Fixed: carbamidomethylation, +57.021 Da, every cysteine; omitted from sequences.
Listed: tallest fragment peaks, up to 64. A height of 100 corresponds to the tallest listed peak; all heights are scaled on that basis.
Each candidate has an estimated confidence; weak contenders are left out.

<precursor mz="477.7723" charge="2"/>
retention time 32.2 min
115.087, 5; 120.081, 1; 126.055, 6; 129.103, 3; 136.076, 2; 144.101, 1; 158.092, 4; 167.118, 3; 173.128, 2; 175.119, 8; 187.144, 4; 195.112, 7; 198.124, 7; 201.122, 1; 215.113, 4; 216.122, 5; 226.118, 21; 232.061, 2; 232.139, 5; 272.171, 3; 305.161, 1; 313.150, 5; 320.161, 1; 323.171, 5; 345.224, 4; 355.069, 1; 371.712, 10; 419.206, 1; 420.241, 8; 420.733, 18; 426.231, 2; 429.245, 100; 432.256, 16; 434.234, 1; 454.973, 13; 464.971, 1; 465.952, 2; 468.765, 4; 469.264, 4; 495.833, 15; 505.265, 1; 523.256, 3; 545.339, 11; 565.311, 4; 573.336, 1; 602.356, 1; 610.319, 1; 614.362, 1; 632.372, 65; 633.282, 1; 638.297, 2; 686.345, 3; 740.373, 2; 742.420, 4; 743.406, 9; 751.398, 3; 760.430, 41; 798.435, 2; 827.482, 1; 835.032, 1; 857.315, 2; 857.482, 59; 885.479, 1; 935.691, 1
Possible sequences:
  PPQSLSLGR - 0.99
Elemental formula: C41H71N13O13
Theoretical neutral mass: 953.5294 Da
Error: +0.6 ppm
Share of listed intensity explained: 82%
Cleavages seen: 8 of 8
Species: Homo sapiens
Precursor neutral mass: 953.530 Da
Order not shown by the fragments: none
Peak assignments: 175.119 = y1, 232.139 = y2, 345.224 = y3, 432.256 = y4, 545.339 = y5, 632.372 = y6, 760.430 = y7, 857.482 = y8, 429.245 = y8(2+), 195.112 = b2, 323.171 = b3, 610.319 = b6, 158.092 = y1-NH3, 215.113 = y2-NH3, 614.362 = y6-H2O, 742.420 = y7-H2O, 743.406 = y7-NH3, 371.712 = y7-H2O(2+), 420.241 = y8-H2O(2+), 420.733 = y8-NH3(2+), 305.161 = b3-H2O, 167.118 = a2, 468.765 = precursor-H2O(2+), 173.128 = internal SL-CO, 198.124 = internal PQ-CO, 201.122 = internal SL, 226.118 = internal PQ, 313.150 = internal PQS, 426.231 = internal PQSL, 469.264 = precursor-H2O(2+) iso1

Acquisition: The sample material stems from Homo sapiens. Spectra were acquired by HCD fragmentation.